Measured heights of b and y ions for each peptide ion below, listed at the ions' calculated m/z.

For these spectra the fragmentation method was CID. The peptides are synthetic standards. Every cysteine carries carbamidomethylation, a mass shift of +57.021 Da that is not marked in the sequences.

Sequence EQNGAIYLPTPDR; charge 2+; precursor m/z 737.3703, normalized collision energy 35
    MZ:258.11, ab:1, ann:b2+
    MZ:387.20, ab:11, ann:y3+
    MZ:488.25, ab:3, ann:y4+
    MZ:500.21, ab:4, ann:b5+
    MZ:585.30, ab:100, ann:y5+
    MZ:608.82, ab:2, ann:y11++
    MZ:613.29, ab:9, ann:b6+
    MZ:672.85, ab:1, ann:y12++
    MZ:698.38, ab:46, ann:y6+
    MZ:776.36, ab:8, ann:b7+
    MZ:861.45, ab:68, ann:y7+
    MZ:889.44, ab:21, ann:b8+
    MZ:974.53, ab:29, ann:y8+
    MZ:1045.57, ab:4, ann:y9+
    MZ:1087.54, ab:5, ann:b10+
    MZ:1102.59, ab:4, ann:y10+
    MZ:1216.63, ab:7, ann:y11+
    MZ:1299.62, ab:1, ann:b12+

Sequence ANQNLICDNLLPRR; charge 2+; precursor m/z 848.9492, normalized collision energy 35
    MZ:314.15, ab:2, ann:b3+
    MZ:428.19, ab:11, ann:b4+
    MZ:522.27, ab:2, ann:y8++
    MZ:541.27, ab:16, ann:b5+
    MZ:578.82, ab:3, ann:y9++
    MZ:654.36, ab:13, ann:b6+
    MZ:692.38, ab:7, ann:y11++
    MZ:756.41, ab:6, ann:y12++
    MZ:768.48, ab:100, ann:y6+
    MZ:813.43, ab:5, ann:y13++
    MZ:814.39, ab:4, ann:b7+
    MZ:883.51, ab:4, ann:y7+
    MZ:929.41, ab:15, ann:b8+
    MZ:1043.46, ab:6, ann:b9+
    MZ:1156.54, ab:6, ann:b10+
    MZ:1269.71, ab:3, ann:y10+
    MZ:1366.68, ab:3, ann:b12+
    MZ:1522.78, ab:10, ann:b13+

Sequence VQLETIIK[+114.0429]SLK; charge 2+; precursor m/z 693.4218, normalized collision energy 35
    MZ:228.13, ab:36, ann:b2+
    MZ:260.20, ab:9, ann:y2+
    MZ:341.22, ab:17, ann:b3+
    MZ:347.23, ab:36, ann:y3+
    MZ:351.73, ab:2, ann:y5++
    MZ:458.79, ab:3, ann:y7++
    MZ:470.26, ab:11, ann:b4+
    MZ:520.31, ab:2, ann:b8++
    MZ:523.32, ab:5, ann:y8++
    MZ:571.31, ab:17, ann:b5+
    MZ:579.86, ab:37, ann:y9++
    MZ:589.37, ab:60, ann:y4+
    MZ:620.37, ab:6, ann:b10++
    MZ:643.89, ab:12, ann:y10++
    MZ:684.39, ab:97, ann:b6+
    MZ:702.45, ab:55, ann:y5+
    MZ:797.48, ab:14, ann:b7+
    MZ:815.53, ab:23, ann:y6+
    MZ:916.58, ab:61, ann:y7+
    MZ:1039.61, ab:23, ann:b8+
    MZ:1045.63, ab:61, ann:y8+
    MZ:1126.65, ab:7, ann:b9+
    MZ:1158.71, ab:100, ann:y9+
    MZ:1239.73, ab:13, ann:b10+

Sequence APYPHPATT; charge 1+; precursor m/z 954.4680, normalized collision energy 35
    MZ:332.16, ab:2, ann:b3+
    MZ:389.20, ab:35, ann:y4+
    MZ:429.21, ab:2, ann:b4+
    MZ:526.26, ab:15, ann:y5+
    MZ:566.27, ab:54, ann:b5+
    MZ:623.31, ab:100, ann:y6+
    MZ:663.32, ab:4, ann:b6+
    MZ:734.36, ab:19, ann:b7+
    MZ:786.38, ab:25, ann:y7+
    MZ:835.41, ab:42, ann:b8+
    MZ:883.43, ab:8, ann:y8+

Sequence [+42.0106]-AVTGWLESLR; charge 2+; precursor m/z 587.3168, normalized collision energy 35
    MZ:175.12, ab:8, ann:y1+
    MZ:213.12, ab:15, ann:b2+
    MZ:288.20, ab:30, ann:y2+
    MZ:314.17, ab:25, ann:b3+
    MZ:371.19, ab:27, ann:b4+
    MZ:375.24, ab:82, ann:y3+
    MZ:402.22, ab:3, ann:y6++
    MZ:430.73, ab:2, ann:y7++
    MZ:481.26, ab:45, ann:y8++
    MZ:504.28, ab:100, ann:y4+
    MZ:530.79, ab:34, ann:y9++
    MZ:557.27, ab:75, ann:b5+
    MZ:617.36, ab:82, ann:y5+
    MZ:670.36, ab:79, ann:b6+
    MZ:799.40, ab:50, ann:b7+
    MZ:803.44, ab:56, ann:y6+
    MZ:860.46, ab:68, ann:y7+
    MZ:886.43, ab:20, ann:b8+
    MZ:961.51, ab:30, ann:y8+
    MZ:999.51, ab:9, ann:b9+

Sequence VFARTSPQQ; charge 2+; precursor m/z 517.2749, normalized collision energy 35
    MZ:147.08, ab:3, ann:y1+
    MZ:247.14, ab:13, ann:b2+
    MZ:275.14, ab:2, ann:y2+
    MZ:318.18, ab:3, ann:b3+
    MZ:372.19, ab:67, ann:y3+
    MZ:380.21, ab:2, ann:b7++
    MZ:444.24, ab:33, ann:b8++
    MZ:459.22, ab:19, ann:y4+
    MZ:467.74, ab:10, ann:y8++
    MZ:474.28, ab:12, ann:b4+
    MZ:560.27, ab:6, ann:y5+
    MZ:575.33, ab:11, ann:b5+
    MZ:662.36, ab:95, ann:b6+
    MZ:716.37, ab:7, ann:y6+
    MZ:759.41, ab:2, ann:b7+
    MZ:787.41, ab:52, ann:y7+
    MZ:887.47, ab:100, ann:b8+
    MZ:934.47, ab:3, ann:y8+